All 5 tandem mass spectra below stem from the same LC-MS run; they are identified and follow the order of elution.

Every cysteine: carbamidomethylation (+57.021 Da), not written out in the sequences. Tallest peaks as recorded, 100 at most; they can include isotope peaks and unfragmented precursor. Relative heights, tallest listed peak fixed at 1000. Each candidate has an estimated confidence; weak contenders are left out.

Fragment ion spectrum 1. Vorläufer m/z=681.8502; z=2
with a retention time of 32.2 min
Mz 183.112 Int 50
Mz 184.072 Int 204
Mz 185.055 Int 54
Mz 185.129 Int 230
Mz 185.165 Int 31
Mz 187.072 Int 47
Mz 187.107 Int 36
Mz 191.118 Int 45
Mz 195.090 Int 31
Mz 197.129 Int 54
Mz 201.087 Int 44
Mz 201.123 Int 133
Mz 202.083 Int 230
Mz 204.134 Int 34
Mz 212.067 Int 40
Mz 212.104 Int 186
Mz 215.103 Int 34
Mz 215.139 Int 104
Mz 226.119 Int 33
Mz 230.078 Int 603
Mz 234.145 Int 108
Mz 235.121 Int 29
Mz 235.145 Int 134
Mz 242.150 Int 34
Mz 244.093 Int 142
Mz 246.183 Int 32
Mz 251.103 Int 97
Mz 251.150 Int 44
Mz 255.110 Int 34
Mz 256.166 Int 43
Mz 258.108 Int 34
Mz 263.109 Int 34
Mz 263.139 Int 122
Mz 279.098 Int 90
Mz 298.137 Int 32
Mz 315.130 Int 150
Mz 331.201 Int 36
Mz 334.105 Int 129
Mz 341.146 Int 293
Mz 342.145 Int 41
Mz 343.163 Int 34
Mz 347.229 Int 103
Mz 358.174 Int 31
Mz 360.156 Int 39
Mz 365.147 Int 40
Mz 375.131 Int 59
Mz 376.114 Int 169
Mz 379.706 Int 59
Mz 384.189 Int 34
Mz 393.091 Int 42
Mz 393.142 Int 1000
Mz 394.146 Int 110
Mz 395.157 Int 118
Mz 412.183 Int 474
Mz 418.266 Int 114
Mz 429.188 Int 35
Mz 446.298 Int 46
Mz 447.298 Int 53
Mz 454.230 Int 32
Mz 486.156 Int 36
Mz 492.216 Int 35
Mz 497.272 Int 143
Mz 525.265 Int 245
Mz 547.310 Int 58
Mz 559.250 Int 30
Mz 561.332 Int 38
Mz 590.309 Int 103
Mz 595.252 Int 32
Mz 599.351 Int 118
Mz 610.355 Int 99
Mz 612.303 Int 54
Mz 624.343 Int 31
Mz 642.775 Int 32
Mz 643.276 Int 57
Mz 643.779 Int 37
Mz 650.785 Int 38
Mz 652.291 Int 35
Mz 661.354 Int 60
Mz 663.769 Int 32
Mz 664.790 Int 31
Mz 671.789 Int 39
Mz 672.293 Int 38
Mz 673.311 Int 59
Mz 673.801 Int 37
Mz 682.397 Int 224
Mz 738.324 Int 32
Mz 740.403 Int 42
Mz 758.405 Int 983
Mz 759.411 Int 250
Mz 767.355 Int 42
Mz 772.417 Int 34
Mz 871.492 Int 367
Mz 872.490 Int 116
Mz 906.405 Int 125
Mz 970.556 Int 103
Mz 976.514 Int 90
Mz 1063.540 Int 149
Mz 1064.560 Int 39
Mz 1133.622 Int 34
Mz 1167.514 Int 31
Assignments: int(LS-H2O) (183.11), int(AL) (185.13), int(EA) (201.09), int(LS) (201.12), a2 (202.08), b2-H2O (212.07), int(PN) (212.10), b2 (230.08), y2 (234.15), int(YV-CO) (235.15), int(NE) (244.09), int(DY-CO) (251.10), int(YV) (263.14), int(DY) (279.10), int(NEA) (315.13), int(PNE) (341.15), y3 (347.23), a3 (365.15), b3-H2O (375.13), b3-NH3 (376.11), y7 2+ (379.71), b3 (393.14), b3 13C (394.15), int(PNEA) (412.18), y4 (418.27), int(LPNE) (454.23), int(PNEAL) (525.27), y5 (547.31), int(PNEALS) (612.30), y6 (661.35), y7 (758.41), y7 13C (759.41), y8 (871.49), y8 13C (872.49), y9 (970.56), y10 (1133.62)
Likeliest peptide: NDYVLPNEALSK (confidence 99%)

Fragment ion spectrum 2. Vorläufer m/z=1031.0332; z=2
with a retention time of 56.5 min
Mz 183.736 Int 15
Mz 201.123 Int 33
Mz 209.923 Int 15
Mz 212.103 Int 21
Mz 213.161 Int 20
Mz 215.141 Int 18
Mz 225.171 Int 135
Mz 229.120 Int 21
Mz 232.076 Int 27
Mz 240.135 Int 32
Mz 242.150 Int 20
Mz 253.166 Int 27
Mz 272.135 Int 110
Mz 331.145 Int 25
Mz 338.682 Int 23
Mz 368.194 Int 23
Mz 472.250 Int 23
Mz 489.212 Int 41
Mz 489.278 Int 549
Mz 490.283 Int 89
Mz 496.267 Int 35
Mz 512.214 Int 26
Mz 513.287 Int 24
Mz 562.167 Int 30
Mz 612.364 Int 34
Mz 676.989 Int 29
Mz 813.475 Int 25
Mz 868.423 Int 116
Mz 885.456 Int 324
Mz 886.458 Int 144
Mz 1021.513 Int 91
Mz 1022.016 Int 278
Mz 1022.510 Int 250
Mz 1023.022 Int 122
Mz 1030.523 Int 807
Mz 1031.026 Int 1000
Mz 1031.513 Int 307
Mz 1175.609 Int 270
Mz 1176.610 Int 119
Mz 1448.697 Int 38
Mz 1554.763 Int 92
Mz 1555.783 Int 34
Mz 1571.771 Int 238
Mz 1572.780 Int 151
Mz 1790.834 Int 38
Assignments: int(VT) (201.12), b2-NH3 (253.17), y2-NH3 (272.14), y4-NH3 (472.25), y4 (489.28), y4 13C (490.28), b4-NH3 (496.27), b4 (513.29), b5 (612.36), b8-NH3 (868.42), b8 (885.46), b8 13C (886.46), parent-H2O 2+ (1021.51), parent-NH3 2+ (1022.02), parent-NH3 2+ 13C (1022.51), parent 2+ (1030.52), parent 2+ 13C (1031.03), y11 (1175.61), y11 13C (1176.61), y14 (1448.70), b15-NH3 (1554.76), b15 (1571.77), b15 13C (1572.78), y17 (1790.83)
Likeliest peptide: RIWGVTGDSLNGLSDSLNR selected as M+1 (confidence 90%)

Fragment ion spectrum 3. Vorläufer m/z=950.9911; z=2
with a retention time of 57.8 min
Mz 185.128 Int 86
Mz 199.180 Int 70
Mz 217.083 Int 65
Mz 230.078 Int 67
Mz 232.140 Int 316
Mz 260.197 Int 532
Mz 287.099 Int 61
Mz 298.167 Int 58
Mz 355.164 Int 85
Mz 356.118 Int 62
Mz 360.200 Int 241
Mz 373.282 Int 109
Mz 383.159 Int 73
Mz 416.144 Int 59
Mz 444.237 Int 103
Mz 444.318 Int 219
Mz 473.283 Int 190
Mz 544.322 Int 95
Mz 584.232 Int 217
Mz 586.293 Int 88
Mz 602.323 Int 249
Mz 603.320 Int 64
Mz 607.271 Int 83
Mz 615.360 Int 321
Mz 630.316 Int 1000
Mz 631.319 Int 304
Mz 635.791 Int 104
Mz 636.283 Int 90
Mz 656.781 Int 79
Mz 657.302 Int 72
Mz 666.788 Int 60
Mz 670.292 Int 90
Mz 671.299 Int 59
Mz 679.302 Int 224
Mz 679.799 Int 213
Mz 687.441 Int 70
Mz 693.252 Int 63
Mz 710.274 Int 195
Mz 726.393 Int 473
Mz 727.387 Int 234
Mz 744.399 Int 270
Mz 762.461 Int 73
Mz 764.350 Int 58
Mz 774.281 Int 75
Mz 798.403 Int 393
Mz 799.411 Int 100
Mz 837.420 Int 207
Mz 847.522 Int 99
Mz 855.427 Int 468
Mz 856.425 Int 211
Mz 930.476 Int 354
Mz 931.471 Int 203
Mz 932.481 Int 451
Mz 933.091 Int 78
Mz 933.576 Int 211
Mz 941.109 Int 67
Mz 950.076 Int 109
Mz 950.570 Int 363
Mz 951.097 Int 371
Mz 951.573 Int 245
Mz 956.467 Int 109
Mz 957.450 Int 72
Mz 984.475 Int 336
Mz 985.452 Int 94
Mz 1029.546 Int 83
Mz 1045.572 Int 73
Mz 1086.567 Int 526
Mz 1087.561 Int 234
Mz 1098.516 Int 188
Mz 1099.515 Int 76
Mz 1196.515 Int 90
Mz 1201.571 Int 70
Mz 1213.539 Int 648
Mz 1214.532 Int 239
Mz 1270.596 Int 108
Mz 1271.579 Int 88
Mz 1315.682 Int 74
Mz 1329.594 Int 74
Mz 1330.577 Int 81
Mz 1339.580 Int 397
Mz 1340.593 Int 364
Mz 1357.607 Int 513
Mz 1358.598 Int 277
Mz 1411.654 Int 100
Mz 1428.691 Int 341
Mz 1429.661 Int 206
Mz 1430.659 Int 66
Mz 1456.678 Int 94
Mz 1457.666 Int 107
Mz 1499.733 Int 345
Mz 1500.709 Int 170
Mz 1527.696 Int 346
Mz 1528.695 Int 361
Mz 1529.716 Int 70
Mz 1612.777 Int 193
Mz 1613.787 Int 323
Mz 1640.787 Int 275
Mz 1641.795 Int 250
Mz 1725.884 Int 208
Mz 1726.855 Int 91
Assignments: int(AL) (185.13), int(ND) (230.08), y2 (260.20), int(NDG) (287.10), int(PAGE) (355.16), y3 (373.28), int(GEND) (416.14), b3 (444.24), y4 (444.32), int(PAGEND) (584.23), a4 (602.32), b10 2+ (607.27), b4 (630.32), b4 13C (631.32), b11 2+ (635.79), b12-H2O 2+ (670.29), b12 2+ (679.30), b12 2+ 13C (679.80), y7 (687.44), b14 2+ (764.35), b6 (798.40), b6 13C (799.41), b7-H2O (837.42), b7 (855.43), b7 13C (856.43), b8 (984.48), b9 (1098.52), b9 13C (1099.52), b10-NH3 (1196.52), b10 (1213.54), b10 13C (1214.53), a12 (1329.59), b12-H2O (1339.58), b12-H2O 13C (1340.59), b12 (1357.61), b13 (1456.68), b14 (1527.70), b14 13C (1528.70), b15 (1640.79), b15 13C (1641.80), y16-H2O (1725.88), y16-NH3 (1726.86)
Likeliest peptide: RWTWPAGENDGSVALLK selected as M+1 (confidence 99%)

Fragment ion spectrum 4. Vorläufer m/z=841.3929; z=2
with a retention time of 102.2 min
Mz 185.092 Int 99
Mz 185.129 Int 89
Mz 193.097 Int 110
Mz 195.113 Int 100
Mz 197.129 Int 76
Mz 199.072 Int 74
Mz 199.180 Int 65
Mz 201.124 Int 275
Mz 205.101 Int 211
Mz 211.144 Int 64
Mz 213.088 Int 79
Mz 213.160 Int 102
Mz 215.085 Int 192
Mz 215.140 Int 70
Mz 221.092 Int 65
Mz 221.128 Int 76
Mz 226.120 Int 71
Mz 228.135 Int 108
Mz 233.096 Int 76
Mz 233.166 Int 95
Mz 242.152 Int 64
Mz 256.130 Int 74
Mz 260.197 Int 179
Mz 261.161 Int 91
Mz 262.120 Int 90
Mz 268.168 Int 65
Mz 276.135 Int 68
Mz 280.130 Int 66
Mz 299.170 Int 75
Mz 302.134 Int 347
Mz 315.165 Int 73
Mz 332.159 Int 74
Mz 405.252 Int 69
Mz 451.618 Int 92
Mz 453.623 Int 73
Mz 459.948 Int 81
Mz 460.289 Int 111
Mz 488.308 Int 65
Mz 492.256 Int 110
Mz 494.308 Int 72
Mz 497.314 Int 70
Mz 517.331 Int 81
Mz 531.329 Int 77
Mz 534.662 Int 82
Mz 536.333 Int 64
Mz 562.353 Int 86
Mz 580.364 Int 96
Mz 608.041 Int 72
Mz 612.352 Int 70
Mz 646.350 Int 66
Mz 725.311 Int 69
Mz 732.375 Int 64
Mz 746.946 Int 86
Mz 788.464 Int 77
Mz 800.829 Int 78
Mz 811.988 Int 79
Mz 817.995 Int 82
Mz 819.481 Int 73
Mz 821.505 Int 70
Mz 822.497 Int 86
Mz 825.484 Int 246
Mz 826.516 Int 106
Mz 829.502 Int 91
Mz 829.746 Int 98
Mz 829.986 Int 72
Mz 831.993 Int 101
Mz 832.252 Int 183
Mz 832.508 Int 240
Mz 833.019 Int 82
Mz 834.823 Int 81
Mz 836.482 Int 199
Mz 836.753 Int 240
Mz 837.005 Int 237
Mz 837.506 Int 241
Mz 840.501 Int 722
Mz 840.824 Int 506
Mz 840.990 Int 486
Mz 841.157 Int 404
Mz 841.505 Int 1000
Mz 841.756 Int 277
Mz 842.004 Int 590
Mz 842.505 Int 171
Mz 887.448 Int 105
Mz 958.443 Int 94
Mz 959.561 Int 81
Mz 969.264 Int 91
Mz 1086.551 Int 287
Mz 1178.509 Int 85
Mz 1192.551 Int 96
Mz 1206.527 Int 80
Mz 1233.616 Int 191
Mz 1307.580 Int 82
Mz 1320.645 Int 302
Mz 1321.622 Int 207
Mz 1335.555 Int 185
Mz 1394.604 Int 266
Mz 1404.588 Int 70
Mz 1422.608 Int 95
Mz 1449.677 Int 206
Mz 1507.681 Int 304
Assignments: a2 (205.10), b2-H2O (215.09), b2 (233.10), y2 (260.20), y7 (887.45), y9 (1086.55), b10 (1206.53), y10 (1233.62), y11 (1320.65), b11 (1335.56), b12-H2O (1404.59), b12 (1422.61), y12 (1449.68)
Likeliest peptide: MTESFAQLFEESLK and a sodium ion in place of a proton (+21.982 Da), position not fixed by the fragments (confidence 90%)

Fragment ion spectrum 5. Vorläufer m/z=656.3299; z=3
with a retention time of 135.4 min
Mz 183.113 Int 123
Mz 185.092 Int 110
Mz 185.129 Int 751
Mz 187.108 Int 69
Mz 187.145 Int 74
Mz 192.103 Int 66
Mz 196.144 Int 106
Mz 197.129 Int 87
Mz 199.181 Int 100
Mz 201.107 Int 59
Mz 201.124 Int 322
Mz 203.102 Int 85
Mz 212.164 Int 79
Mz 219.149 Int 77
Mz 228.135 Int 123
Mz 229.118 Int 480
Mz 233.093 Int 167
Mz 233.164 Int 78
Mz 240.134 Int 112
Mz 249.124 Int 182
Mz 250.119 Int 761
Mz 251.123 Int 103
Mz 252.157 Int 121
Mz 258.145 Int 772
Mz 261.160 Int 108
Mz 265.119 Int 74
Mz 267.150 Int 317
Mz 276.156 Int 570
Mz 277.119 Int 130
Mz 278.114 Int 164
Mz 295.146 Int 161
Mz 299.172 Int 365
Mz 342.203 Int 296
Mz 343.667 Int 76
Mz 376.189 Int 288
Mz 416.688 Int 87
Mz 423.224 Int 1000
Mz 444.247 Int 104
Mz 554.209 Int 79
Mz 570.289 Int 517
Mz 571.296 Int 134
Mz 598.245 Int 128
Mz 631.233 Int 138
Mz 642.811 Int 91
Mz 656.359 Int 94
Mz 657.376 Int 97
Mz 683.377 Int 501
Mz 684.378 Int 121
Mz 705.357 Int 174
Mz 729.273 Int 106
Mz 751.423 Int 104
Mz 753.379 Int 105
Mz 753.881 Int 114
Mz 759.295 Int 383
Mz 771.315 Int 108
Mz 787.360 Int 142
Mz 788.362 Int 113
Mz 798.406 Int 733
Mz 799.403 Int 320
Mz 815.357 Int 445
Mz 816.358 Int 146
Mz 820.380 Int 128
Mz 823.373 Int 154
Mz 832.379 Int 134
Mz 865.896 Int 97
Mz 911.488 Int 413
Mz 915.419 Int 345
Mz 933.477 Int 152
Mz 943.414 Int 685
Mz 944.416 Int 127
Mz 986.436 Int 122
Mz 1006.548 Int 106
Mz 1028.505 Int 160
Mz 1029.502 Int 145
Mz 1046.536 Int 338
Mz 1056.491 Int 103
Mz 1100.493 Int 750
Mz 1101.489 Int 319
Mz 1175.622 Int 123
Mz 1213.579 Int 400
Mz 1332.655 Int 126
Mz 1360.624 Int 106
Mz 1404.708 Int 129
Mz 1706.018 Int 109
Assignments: int(TT-H2O) (185.09), b2 (185.13), int(LD-CO) (201.12), int(TT) (203.10), int(LN) (228.14), int(LD) (229.12), int(LF-CO) (233.16), int(FE-CO) (249.12), int(NY-CO) (250.12), int(NY-CO) 13C (251.12), y2-H2O (258.15), int(LF) (261.16), int(YT) (265.12), int(FF-CO) (267.15), y2 (276.16), int(FE) (277.12), int(NY) (278.11), int(FF) (295.15), b3 (299.17), int(ILD) (342.20), int(DLF) (376.19), y3 (423.22), y4 (570.29), y4 13C (571.30), y5 (683.38), y5 13C (684.38), y12 2+ (753.38), y12 2+ 13C (753.88), a7 (787.36), a7 13C (788.36), y6 (798.41), y6 13C (799.40), b7 (815.36), b7 13C (816.36), y7 (911.49), a8 (915.42), b8 (943.41), b8 13C (944.42), a9 (1028.51), a9 13C (1029.50), b9 (1056.49), y11 (1404.71)
Likeliest peptide: ALNYTTEQILDLFFEK with a sodium ion in place of a proton (+21.982 Da); the site is not settled (confidence 90%)

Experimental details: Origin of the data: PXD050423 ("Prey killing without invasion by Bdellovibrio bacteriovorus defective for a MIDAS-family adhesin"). Digestion was done with trypsin. Recorded with HCD fragmentation (instrument: Q Exactive).